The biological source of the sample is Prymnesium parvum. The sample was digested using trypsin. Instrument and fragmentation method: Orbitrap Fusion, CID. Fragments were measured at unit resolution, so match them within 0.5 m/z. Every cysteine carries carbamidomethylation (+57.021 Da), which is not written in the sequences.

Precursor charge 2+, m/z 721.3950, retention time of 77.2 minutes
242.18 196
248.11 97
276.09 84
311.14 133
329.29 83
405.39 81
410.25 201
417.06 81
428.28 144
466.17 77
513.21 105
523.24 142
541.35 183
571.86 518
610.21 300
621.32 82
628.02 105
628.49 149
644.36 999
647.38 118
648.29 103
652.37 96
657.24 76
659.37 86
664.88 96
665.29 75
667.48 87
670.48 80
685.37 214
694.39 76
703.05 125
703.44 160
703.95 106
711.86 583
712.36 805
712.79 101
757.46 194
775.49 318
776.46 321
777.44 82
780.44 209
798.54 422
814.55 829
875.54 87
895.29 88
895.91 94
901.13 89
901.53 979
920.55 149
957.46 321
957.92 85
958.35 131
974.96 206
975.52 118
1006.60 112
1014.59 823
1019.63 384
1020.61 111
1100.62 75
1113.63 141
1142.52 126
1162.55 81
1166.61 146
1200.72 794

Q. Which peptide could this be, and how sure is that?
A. {"IQSVLSGLPAAEEK": 0.99}

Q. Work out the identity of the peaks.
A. 276.09 y2; 405.39 y3; 644.36 y6; 757.46 y7; 814.55 y8; 901.53 y9; 1014.59 y10; 1113.63 y11; 1200.72 y12; 664.88 y13++; 242.18 b2; 329.29 b3; 428.28 b4; 541.35 b5; 628.49 b6; 685.37 b7; 798.54 b8; 1166.61 b12; 311.14 b3-H2O; 410.25 b4-H2O; 667.48 b7-H2O; 780.44 b8-H2O; 1019.63 b11-H2O; 712.36 precursor-H2O++

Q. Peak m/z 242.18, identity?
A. The signal at m/z 242.18 corresponds to b2, namely the first 2 residues (IQ), charge 1+.

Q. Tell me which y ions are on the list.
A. y2, y3, y6, y7, y8, y9, y10, y11, y12 and y13.

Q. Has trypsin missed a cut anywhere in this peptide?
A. None present.

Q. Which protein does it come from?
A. 26S proteasome regulatory subunit RPN10 (AB1Y20_019070, A0AB34JU37), residues 404 to 417.